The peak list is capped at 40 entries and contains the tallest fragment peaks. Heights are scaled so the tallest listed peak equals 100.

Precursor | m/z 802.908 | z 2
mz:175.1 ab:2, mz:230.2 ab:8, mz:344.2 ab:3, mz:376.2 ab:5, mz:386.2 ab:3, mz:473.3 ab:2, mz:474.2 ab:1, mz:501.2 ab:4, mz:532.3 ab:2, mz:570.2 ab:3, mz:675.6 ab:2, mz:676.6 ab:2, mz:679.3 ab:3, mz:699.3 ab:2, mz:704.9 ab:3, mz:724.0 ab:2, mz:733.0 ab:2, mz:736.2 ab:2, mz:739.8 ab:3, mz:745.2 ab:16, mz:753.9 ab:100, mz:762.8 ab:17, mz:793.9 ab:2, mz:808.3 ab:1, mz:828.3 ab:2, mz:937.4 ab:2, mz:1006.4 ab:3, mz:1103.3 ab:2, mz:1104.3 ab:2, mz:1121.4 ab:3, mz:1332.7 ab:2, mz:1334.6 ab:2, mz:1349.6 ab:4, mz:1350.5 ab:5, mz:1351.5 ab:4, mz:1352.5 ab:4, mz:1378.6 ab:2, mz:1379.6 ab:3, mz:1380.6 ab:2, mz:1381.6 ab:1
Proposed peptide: (tmt)-RDS(ph)EEFGVK(tmt)
Estimated confidence: confident, 99%
PTMs: a TMT 6/10/11-plex tag on the N-terminus, phosphorylation on S3 and a TMT 6/10/11-plex tag on K9
Theoretical neutral mass: 1603.8013 Da
Matched intensity: 58%
Backbone bonds with an ion: 5 of 8
From protein: Tight junction protein ZO-3 (TJP3, O95049)
Taxon: Homo sapiens
Measured neutral mass: 1603.801 Da
Marked peaks: 376.2 [y1+] | 386.2 [b1+] | 473.3 [a2+] | 501.2 [b2+] | 532.3 [y3+] | 570.2 [b3-H3PO4+] | 679.3 [y4+] | 699.3 [b4-H3PO4+] | 753.9 [prec-H3PO4++] | 793.9 [prec-H2O++] | 828.3 [b5-H3PO4+] | 1006.4 [y7-H3PO4+] | 1121.4 [y8-H3PO4+]

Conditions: This sample is of Homo sapiens origin. Experimental condition: material: liver biopsy; clinical group: chronic hepatitis C virus infection; treatment: before and after direct-acting antiviral therapy mixed in TMT plex. Note that the instrument was Orbitrap Fusion. MS2 resolution: low (0.5 m/z tolerance).